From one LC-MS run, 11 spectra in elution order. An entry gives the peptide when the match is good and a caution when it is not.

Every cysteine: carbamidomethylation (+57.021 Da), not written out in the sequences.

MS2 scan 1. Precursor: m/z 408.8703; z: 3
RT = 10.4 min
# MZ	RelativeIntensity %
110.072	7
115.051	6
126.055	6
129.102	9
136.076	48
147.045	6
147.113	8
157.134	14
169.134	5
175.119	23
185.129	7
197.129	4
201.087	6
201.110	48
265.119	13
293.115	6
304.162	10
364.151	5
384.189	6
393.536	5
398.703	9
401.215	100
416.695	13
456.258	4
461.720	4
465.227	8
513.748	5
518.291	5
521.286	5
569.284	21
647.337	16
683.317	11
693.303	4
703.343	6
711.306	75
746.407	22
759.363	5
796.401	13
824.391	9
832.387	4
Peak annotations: 175.119 = y1 +R, 304.162 = y2 +E, 401.215 = y3 +P, 201.110 = y3 2+, 456.258 = y8 2+, 711.306 = b7, 824.391 = b8 +I, 384.189 = y3-NH3, 796.401 = a8
Best hit: D[Dehydrated]SERPSGIPER [about even, 40%] / DS[Dehydrated]ERPSGIPER [less likely, 25%] / DSE[Dehydrated]RPSGIPER [less likely, 20%]
The site of the modification is ambiguous.

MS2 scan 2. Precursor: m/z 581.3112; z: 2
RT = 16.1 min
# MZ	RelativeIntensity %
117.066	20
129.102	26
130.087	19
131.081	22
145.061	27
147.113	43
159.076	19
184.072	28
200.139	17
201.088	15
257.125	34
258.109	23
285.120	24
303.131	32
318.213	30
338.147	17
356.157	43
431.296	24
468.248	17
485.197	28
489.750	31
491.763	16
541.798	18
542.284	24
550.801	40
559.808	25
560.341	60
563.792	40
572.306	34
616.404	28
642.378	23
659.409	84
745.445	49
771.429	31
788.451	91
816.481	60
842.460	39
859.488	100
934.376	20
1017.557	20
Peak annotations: 147.113 = y1 +K, 318.213 = y2 +K[Carbamyl], 431.296 = y3 +L, 560.341 = y4 +E, 659.409 = y5 +V, 788.451 = y6 +E, 859.488 = y7 +A, 1017.557 = y9 +GT, 145.061 = b2 +GS, 303.131 = b4 +GT, 129.102 = y1-H2O, 130.087 = y1-NH3, 642.378 = y5-NH3, 771.429 = y6-NH3, 842.460 = y7-NH3, 184.072 = b3-H2O, 285.120 = b4-H2O, 356.157 = b5-H2O, 485.197 = b6-H2O, 117.066 = a2, 572.306 = parent-H2O 2+, 131.081 = internal GT-CO, 159.076 = internal GT, 201.088 = internal AE
Best hit: GSGTAEVELK[Carbamyl]K [highly likely, 90%]
Bond coverage: 8 of 10
Source protein: Pyruvate kinase PKM (PKM, P14618)

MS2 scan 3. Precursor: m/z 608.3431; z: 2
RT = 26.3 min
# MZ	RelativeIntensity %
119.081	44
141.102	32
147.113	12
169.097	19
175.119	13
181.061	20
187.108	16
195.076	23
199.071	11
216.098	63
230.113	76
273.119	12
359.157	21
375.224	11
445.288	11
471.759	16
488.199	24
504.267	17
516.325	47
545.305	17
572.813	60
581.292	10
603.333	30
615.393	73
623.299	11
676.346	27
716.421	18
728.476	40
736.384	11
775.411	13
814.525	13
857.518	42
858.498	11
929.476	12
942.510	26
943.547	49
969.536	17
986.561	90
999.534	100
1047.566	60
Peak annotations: 175.119 = y1 +R, 445.288 = y3 +K[Carbamyl]V, 516.325 = y4 +A, 615.393 = y5 +V, 728.476 = y6 +I, 857.518 = y7 +E, 986.561 = y8 +E, 230.113 = b2 +TQ, 359.157 = b3 +E, 488.199 = b4 +E, 969.536 = y8-NH3
Best hit: TQEEIVAK[Carbamyl]VR [highly likely, 90%]
Bond coverage: 7 of 9
Source protein: Protein disulfide-isomerase A4 (PDIA4, P13667)

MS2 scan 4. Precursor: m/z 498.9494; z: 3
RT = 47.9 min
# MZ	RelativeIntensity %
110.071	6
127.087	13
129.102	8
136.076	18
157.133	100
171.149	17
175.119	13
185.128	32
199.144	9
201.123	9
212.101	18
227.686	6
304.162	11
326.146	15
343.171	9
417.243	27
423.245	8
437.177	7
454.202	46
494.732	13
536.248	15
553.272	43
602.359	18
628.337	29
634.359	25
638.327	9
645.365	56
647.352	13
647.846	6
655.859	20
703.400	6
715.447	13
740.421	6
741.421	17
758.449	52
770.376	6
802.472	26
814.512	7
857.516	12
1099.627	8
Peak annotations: 175.119 = y1 +R, 304.162 = y2 +E, 417.243 = y3 +I, 645.365 = y5 +GK[Carbamyl], 758.449 = y6 +L, 857.516 = y7 +V, 1099.627 = y9 +NQ, 655.859 = y11 2+ +PN, 185.128 = b2 +AI, 638.327 = b6, 628.337 = y5-NH3, 741.421 = y6-NH3, 647.352 = y11-NH3 2+, 703.400 = y12-H2O 2+, 157.133 = a2, 212.101 = internal PN, 326.146 = internal PNN, 454.202 = internal PNNQ, 553.272 = internal PNNQV
Best hit: AIPNNQVLGK[Carbamyl]IER [highly likely, 90%]
Bond coverage: 8 of 12
Source protein: Endothelial differentiation-related factor 1 (EDF1, O60869)

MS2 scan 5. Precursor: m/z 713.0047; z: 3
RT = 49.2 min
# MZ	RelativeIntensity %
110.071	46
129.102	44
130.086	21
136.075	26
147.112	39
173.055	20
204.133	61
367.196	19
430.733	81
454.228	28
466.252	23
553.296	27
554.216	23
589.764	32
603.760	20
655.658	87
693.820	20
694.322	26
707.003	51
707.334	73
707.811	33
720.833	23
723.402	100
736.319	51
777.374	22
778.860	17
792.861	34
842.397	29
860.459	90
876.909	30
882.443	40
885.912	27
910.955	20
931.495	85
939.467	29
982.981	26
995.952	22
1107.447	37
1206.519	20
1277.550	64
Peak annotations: no assignments
Best hit: not identified

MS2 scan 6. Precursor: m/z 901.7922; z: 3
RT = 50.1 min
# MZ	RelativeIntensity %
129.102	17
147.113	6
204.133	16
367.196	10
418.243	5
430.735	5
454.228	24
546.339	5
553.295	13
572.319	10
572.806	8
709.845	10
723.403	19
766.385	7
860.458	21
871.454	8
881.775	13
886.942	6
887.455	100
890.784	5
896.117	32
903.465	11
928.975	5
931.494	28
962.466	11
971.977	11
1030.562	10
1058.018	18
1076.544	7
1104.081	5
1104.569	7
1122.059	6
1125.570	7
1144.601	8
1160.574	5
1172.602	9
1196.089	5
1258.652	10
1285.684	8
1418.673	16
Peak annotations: 147.113 = y1 +K, 204.133 = y2 +G, 367.196 = y3 +Y, 454.228 = y4 +S, 553.295 = y5 +V, 723.403 = y7 +GI, 860.458 = y8 +H, 430.735 = y8 2+, 931.494 = y9 +A, 1030.562 = y10 +V, 1144.601 = y11 +N, 572.806 = y11 2+, 1258.652 = y12 +N, 1418.673 = y13 +C, 709.845 = y13 2+, 766.385 = y14 2+ +L, 871.454 = y16 2+ +PL, 1058.018 = y21 2+, 418.243 = b4, 962.466 = b10, 1172.602 = b12 +PL, 1285.684 = b13 +L, 886.942 = b17 2+, 1125.570 = b22 2+, 129.102 = y1-H2O, 572.319 = b5-NH3, 1160.574 = b23-NH3 2+, 896.117 = parent-NH3 3+
Best hit: KAAFK[Carbamyl]GDSGGPLLCNNVAHGIVSYGK [highly likely, 85%]
Bond coverage: 16 of 25
Source protein: Cathepsin G (CTSG, P08311)

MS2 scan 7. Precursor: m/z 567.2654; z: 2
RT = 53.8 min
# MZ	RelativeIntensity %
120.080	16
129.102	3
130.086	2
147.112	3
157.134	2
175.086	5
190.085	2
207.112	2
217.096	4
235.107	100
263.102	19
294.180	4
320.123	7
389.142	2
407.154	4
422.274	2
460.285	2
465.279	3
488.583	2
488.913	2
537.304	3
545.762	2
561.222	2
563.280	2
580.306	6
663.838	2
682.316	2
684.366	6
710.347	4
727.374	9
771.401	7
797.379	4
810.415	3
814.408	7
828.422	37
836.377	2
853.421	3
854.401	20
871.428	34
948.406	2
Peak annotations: 147.112 = y1 +K, 294.180 = y2 +F, 465.279 = y3 +K[Carbamyl], 580.306 = y4 +D, 727.374 = y5 +F, 814.408 = y6 +S, 871.428 = y7 +G, 263.102 = b2 +DF, 320.123 = b3 +G, 407.154 = b4 +S, 129.102 = y1-H2O, 130.086 = y1-NH3, 563.280 = y4-NH3, 710.347 = y5-NH3, 797.379 = y6-NH3, 853.421 = y7-H2O, 854.401 = y7-NH3, 389.142 = b4-H2O, 235.107 = a2, 120.080 = imm(F)
Best hit: DFGSFDK[Carbamyl]FK [highly likely, 90%]
Bond coverage: 7 of 8
Source protein: Superoxide dismutase [Mn], mitochondrial (SOD2, P04179)

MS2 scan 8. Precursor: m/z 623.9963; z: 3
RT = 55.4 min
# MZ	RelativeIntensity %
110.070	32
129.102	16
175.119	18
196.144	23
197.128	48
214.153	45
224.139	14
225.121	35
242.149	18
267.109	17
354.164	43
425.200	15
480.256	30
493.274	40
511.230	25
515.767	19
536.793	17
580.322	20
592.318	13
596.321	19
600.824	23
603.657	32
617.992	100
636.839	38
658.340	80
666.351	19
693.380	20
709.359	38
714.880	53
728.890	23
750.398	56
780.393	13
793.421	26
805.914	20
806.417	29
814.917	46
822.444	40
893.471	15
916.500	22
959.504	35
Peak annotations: 175.119 = y1 +R, 580.322 = y4 +YAK[Carbamyl], 709.359 = y5 +E, 822.444 = y6 +L, 959.504 = y7 +H, 480.256 = y7 2+, 536.793 = y8 2+ +L, 600.824 = y9 2+ +Q, 658.340 = y10 2+ +D, 714.880 = y11 2+ +I, 750.398 = y12 2+ +A, 814.917 = y13 2+ +E, 242.149 = b2 +QL, 592.318 = y9-NH3 2+, 805.914 = y13-H2O 2+, 806.417 = y13-NH3 2+, 224.139 = b2-H2O, 225.121 = b2-NH3, 354.164 = b3-NH3, 425.200 = b4-NH3, 780.393 = b7-H2O, 893.471 = b8-H2O, 515.767 = b9-H2O 2+, 636.839 = b11-H2O 2+, 214.153 = a2, 617.992 = parent-H2O 3+, 493.274 = internal LHLE, 110.070 = imm(H)
Best hit: QLEAIDQLHLEYAK[Carbamyl]R [more likely than not, 70%]

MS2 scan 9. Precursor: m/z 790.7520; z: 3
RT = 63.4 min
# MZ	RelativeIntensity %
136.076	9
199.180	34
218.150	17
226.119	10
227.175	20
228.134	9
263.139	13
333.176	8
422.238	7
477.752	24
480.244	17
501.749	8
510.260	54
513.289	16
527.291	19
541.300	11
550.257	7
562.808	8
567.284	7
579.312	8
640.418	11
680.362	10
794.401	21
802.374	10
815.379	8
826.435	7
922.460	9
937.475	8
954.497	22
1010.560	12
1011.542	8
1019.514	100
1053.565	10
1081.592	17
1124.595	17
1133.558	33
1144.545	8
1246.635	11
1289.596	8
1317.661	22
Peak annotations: 218.150 = y2 +AK, 333.176 = y3 +D, 480.244 = y4 +F, 579.312 = y5 +V, 680.362 = y6 +T, 794.401 = y7 +N, 922.460 = y8 +Q, 1019.514 = y9 +P, 510.260 = y9 2+, 1133.558 = y10 +N, 567.284 = y10 2+, 1246.635 = y11 +L, 1317.661 = y12 +A, 227.175 = b2 +LI, 541.300 = b6, 826.435 = b8 +K[Carbamyl]N, 954.497 = b9 +Q, 477.752 = b9 2+, 1053.565 = b10 +V, 527.291 = b10 2+, 1124.595 = b11 +A, 562.808 = b11 2+, 501.749 = y9-NH3 2+, 937.475 = b9-NH3, 199.180 = a2, 226.119 = internal PQ, 228.134 = internal QV
Best hit: LIGDAAK[Carbamyl]NQVALNPQNTVFDAK [more likely than not, 80%]

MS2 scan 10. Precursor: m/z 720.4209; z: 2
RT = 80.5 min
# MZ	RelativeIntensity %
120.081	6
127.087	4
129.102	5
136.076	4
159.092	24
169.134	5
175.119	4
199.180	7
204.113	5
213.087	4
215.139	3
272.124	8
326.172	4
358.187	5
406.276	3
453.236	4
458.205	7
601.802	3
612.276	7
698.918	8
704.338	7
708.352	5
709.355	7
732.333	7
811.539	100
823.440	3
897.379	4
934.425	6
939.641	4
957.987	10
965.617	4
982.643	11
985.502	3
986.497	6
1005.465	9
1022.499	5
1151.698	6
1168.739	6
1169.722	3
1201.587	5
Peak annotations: 175.119 = y1 +R, 811.539 = y7, 406.276 = y7 2+, 982.643 = y8 +K[Carbamyl], 1168.739 = y9 +W, 272.124 = b3 +DGV, 458.205 = b4 +W, 965.617 = y8-NH3, 1151.698 = y9-NH3, 612.276 = b5-NH3, 708.352 = b6-H2O, 215.139 = internal TL, 358.187 = internal WK[Carbamyl], 159.092 = imm(W)
Best hit: DGVWK[Carbamyl]PTLVILR [about even, 40%]

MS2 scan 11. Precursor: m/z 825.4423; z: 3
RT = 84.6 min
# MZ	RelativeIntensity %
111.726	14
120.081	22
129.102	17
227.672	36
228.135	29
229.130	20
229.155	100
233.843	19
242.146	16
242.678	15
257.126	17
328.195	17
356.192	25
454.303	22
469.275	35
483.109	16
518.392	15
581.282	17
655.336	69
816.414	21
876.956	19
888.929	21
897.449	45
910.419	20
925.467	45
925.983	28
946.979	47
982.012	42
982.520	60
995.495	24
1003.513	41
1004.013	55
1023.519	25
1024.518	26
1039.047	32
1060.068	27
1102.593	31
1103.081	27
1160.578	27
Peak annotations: 910.419 = y7, 1023.519 = y8 +L, 1160.578 = y9 +H, 897.449 = y14 2+, 946.979 = y15 2+ +V, 1003.513 = y16 2+ +L, 1060.068 = y17 2+ +L, 228.135 = b3 +GAV, 356.192 = b5 +GA, 469.275 = b6 +L, 888.929 = y14-NH3 2+, 1004.013 = y16 2+ 13C, 1024.518 = y8 13C
Best hit: GAVGALLVYDIAK[Carbamyl]HLTYENVER [less likely, 30%]

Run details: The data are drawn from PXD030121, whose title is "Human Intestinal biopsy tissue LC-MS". Source organism: Homo sapiens. Experimental condition: material: colon biopsy tissue; clinical group: severe ulcerative colitis; treatment: none (no infliximab history). The protease used was trypsin. Run on Orbitrap Exploris 480, fragmented with HCD.